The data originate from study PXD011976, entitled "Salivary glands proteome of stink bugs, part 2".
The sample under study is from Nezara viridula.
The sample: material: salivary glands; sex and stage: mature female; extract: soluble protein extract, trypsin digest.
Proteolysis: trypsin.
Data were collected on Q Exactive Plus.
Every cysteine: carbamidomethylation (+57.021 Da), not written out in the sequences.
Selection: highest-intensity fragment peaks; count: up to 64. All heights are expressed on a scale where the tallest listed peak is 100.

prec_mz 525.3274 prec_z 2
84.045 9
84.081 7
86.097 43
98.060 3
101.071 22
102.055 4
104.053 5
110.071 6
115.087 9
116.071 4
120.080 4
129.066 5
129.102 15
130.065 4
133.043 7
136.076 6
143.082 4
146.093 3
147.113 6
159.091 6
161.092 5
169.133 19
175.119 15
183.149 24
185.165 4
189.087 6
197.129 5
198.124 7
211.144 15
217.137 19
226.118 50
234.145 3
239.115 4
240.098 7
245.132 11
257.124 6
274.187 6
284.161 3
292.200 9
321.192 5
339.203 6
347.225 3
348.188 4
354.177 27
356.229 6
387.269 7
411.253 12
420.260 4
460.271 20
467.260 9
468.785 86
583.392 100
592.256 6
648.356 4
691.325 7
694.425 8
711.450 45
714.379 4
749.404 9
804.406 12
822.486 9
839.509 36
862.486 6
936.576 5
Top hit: LPQQPVIVR
Probability correct: 99%
PTMs: none | Chemical formula: C48H84N14O12 | Bond coverage: 7 of 8 | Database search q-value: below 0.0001 | Organism: Nezara viridula | Measured neutral mass: 1048.640 Da | Order not shown by the fragments: P5-V6
Peak labels: imm. Q-NH3 84.05 | imm. L/I 86.10 | imm. Q 101.07 | internal PV-CO 169.13 | y1 175.12 | a2 183.15 | internal PV 197.13 | internal PQ-CO 198.12 | b2 211.14 | internal PQ 226.12 | internal QQ 257.12 | y2 274.19 | y5(2+) 292.20 | b3-H2O 321.19 | b3 339.20 | internal PQQ 354.18 | y6(2+) 356.23 | y3 387.27 | y7(2+) 420.26 | y8-NH3(2+) 460.27 | b4 467.26 | y8(2+) 468.79 | y5 583.39 | y6-NH3 694.43 | y6 711.45 | y7-NH3 822.49 | y7 839.51